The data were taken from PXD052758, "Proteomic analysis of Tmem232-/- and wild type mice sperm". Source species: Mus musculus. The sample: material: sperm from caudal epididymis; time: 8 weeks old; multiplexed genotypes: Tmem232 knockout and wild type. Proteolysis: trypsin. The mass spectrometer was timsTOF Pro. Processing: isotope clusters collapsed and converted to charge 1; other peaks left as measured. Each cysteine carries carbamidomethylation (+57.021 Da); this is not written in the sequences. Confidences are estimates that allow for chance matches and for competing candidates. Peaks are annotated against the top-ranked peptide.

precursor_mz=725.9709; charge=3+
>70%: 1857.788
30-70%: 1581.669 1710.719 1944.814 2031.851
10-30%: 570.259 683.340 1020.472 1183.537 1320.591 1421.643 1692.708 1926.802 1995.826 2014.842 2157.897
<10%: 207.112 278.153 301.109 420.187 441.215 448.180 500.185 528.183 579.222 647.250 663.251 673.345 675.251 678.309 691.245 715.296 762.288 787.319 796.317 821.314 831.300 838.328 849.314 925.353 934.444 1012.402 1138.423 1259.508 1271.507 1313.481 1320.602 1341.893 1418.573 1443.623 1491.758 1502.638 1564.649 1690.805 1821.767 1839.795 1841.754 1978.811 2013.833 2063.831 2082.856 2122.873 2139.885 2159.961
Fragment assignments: 278.153 -> y2, 441.215 -> y3, 570.259 -> y4, 683.340 -> y5, 1020.472 -> y8, 1183.537 -> y9, 1320.591 -> y10, 1421.643 -> y11, 1581.669 -> y12, 1710.719 -> y13, 1857.788 -> y14, 1944.814 -> y15, 2031.851 -> y16, 1564.649 -> y12-NH3, 1692.708 -> y13-H2O, 1926.802 -> y15-H2O, 2013.833 -> y16-H2O, 2014.842 -> y16-NH3, 448.180 -> b5-H2O, 1138.423 -> b10-H2O, 528.183 -> ECTH internal
ID: GSSSFECTHYSSYLEYMK - confident, 99%
Modified residues: only the fixed ones; Chemical formula: C95H134N22O33S2; Precursor mass error: -0.8 ppm; Share of listed intensity explained: 76%; Precursor neutral mass: 2174.891 Da; Order taken from the database: G1-S2, S11-Y13, M17-K18